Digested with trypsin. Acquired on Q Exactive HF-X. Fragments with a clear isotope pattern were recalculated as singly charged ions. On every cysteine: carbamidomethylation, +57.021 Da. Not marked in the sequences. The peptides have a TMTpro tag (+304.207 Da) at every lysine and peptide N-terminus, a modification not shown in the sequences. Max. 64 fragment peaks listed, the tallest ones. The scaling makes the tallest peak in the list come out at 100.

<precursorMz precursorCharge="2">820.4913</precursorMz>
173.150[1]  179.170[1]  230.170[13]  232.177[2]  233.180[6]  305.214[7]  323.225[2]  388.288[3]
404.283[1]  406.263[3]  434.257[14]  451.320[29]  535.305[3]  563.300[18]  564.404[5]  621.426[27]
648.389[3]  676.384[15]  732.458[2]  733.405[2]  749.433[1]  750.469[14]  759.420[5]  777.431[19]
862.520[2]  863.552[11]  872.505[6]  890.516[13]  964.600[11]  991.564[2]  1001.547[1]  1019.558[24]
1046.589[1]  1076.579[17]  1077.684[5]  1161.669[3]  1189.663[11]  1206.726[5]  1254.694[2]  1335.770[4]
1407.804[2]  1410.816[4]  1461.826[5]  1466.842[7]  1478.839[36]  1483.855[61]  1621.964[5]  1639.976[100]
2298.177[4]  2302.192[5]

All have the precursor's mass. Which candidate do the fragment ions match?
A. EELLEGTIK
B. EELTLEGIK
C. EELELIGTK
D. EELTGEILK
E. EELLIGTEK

The peptide is EELTLEGIK (B). Matched fragment ions of the b and y series: 10 for A, 16 for B, 8 for C, 12 for D and 8 for E.

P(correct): 99%
Peaks accounted for: 1639.976 is prec; 451.320 is y1; 621.426 is y3; 1019.558 is b6; 777.431 is b4; 563.300 is b2; 1076.579 is b7; 676.384 is b3; 434.257 is b1; 750.469 is y4; 890.516 is b5; 1189.663 is b8; 863.552 is y5; 964.600 is y6; 305.214 is cleaved tag; 872.505 is b5-H2O; 1206.726 is y8; 759.420 is b4-H2O; 564.404 is y2; 1077.684 is y7; 1161.669 is a8; 648.389 is a3; 535.305 is a2; 406.263 is a1; 732.458 is y4-H2O; 862.520 is a5; 991.564 is a6; 1001.547 is b6-H2O; 749.433 is a4